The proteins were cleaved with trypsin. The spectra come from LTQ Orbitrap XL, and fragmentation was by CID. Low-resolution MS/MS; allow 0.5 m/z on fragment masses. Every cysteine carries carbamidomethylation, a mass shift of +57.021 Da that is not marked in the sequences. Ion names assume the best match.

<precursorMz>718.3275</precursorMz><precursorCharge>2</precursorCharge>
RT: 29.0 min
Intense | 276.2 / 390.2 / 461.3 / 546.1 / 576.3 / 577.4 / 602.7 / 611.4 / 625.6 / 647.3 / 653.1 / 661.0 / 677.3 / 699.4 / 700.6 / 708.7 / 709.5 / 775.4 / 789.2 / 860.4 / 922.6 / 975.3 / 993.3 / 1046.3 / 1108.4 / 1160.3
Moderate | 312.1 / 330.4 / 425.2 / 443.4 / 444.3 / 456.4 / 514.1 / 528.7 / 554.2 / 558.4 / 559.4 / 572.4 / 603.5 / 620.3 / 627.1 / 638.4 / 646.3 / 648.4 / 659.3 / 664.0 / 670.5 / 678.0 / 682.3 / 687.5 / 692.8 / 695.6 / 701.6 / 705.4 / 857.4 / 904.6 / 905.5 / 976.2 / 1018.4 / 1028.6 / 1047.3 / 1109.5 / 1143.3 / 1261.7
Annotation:
mz,ion
276.2,y2
390.2,y3
922.6,y8
993.3,y9
1108.4,y10
611.4,y11^2
661.0,y12^2
443.4,b4
514.1,b5
1046.3,b10
1160.3,b11
646.3,y6-NH3
425.2,b4-H2O
627.1,b6-H2O
1143.3,b11-NH3
709.5,prec-H2O^2
1047.3,b10 13C
1109.5,y10 13C
Possible peptides: {"DVLDAMQADSNTR": "99%"}
Formula: C56H94N18O24S | Theoretical neutral mass: 1434.6409 Da | Mass error: -0.3 ppm | Cleavages seen: 7 of 12 | Precursor neutral mass: 1434.640 Da